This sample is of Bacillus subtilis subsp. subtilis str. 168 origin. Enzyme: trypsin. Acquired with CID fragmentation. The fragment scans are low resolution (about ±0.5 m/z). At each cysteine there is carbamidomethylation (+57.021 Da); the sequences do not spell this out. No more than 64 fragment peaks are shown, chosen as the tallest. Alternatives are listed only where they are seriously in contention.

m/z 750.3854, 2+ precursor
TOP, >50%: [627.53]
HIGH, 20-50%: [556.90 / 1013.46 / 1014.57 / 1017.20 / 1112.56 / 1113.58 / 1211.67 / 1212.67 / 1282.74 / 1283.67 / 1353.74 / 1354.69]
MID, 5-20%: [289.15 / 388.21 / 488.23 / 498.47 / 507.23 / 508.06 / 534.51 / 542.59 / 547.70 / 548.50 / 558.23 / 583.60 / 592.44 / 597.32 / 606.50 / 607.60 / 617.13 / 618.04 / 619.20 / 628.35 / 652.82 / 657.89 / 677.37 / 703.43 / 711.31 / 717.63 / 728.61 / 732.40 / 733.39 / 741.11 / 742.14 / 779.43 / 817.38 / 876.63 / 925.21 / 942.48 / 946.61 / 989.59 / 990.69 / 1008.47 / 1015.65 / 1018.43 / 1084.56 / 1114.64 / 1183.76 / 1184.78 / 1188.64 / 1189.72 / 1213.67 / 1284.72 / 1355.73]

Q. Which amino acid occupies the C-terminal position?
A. K (lysine).

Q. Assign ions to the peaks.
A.
- y3, 289.15
- y4, 388.21
- b9++, 556.90
- y6, 558.23
- b10++, 606.50
- y11++, 627.53
- b6, 779.43
- b7-NH3, 925.21
- b7, 942.48
- b8, 1013.46
- b8 iso1, 1014.57
- b9, 1112.56
- b9 iso1, 1113.58
- a10, 1183.76
- b10, 1211.67
- b10 iso1, 1212.67
- b11, 1282.74
- b11 iso1, 1283.67
- b12, 1353.74
- b12 iso1, 1354.69

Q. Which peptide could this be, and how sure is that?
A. MDRFTQYAVVAAK (0.99)

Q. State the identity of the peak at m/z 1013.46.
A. The ion b8 accounts for m/z 1013.46: the first 8 residues (MDRFTQYA), charge 1+.

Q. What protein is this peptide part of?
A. 3-oxoacyl-[acyl-carrier-protein] synthase 2 (fabF, O34340), residues 71 to 83.